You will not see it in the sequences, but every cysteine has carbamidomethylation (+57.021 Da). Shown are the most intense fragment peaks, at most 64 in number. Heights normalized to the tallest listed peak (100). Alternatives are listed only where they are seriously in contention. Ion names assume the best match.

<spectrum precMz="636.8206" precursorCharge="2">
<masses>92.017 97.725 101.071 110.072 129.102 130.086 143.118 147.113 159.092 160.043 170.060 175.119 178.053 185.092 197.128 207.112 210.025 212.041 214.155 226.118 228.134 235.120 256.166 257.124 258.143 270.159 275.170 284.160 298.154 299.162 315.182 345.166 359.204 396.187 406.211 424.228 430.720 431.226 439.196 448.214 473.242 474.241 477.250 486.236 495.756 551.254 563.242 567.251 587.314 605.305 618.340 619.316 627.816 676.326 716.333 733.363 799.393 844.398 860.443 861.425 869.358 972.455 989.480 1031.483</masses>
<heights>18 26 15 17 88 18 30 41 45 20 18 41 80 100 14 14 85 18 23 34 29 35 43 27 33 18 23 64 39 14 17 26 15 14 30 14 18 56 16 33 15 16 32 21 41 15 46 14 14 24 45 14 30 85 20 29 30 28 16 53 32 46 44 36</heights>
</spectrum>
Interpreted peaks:
147.11: y_1
275.17: y_2
406.21: y_3
477.25: y_4
605.31: y_5
733.36: y_6
861.43: y_7
989.48: y_8
185.09: b_2
284.16: b_3
129.10: y_1-H2O
130.09: y_1-NH3
258.14: y_2-NH3
716.33: y_6-NH3
844.40: y_7-NH3
972.46: y_8-NH3
256.17: a_3
627.82: prec-H2O^2
101.07: imm. Q
Likeliest peptide: (+42.01)-AAVQQQQAMQK (confidence 99%)
Modifications: acetylation on the N-terminus
Elemental formula: C52H89N17O18S
Monoisotopic mass: 1271.6292 Da
Share of listed intensity explained: 37%
Protein: (thale cress) hypothetical protein (At1g13690, A0A178WKP3)
Residues: 2-12
Protein's organism: Arabidopsis thaliana
Observed mass: 1271.627 Da
Residues the ladder does not order: A1-A2

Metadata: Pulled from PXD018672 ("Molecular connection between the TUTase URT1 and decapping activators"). Material from Arabidopsis thaliana was analysed. For digestion, trypsin was used.